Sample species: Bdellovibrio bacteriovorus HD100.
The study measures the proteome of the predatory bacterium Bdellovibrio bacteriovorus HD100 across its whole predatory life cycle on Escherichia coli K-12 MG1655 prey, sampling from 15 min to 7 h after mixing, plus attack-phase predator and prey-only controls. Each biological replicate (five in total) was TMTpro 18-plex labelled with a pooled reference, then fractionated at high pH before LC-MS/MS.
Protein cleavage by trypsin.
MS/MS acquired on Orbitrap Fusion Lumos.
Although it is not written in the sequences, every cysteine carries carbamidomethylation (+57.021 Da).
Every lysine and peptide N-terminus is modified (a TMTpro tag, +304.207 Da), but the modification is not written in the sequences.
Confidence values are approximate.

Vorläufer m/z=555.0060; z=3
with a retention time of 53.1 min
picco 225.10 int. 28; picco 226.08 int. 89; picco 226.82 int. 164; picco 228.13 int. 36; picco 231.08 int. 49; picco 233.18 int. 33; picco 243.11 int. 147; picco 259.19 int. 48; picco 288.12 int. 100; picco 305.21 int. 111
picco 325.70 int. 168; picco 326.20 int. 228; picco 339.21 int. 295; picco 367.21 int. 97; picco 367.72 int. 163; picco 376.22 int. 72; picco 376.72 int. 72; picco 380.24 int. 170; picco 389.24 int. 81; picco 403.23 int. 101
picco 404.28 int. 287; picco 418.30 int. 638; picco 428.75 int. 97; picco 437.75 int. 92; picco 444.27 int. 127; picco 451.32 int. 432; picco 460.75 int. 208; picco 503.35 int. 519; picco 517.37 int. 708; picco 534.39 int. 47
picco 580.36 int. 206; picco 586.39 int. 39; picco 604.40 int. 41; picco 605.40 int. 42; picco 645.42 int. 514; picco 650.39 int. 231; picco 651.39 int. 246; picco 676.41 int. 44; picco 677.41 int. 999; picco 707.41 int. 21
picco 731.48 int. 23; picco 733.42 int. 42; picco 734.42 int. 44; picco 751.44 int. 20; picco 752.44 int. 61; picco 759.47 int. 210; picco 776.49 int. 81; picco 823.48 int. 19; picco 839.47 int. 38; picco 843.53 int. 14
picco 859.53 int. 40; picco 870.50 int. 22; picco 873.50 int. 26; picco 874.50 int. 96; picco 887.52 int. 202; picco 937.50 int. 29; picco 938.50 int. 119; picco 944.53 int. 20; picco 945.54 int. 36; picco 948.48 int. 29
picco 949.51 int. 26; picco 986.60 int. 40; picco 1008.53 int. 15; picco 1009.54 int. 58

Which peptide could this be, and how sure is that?
IVQNQVPEK
Estimated probability: 99%
Other candidates: nothing close

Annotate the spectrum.
228.13: internal VQ
243.11: internal QN
305.21: intact tag
339.21: y3++
418.30: b1
451.32: y1
517.37: b2
580.36: y2
645.42: b3
677.41: y3
731.48: a4
759.47: b4
776.49: y4
859.53: a5
870.50: b5-NH3
887.52: b5
986.60: b6

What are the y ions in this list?
y1, y2, y3 and y4.

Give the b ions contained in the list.
b1, b2, b3, b4, b5 and b6.

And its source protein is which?
ATP-dependent Clp protease subunit (clpA, Q6MNG8), residues 244 to 252.

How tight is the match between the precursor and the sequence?
Computed m/z 555.0060, giving 0.0 ppm error.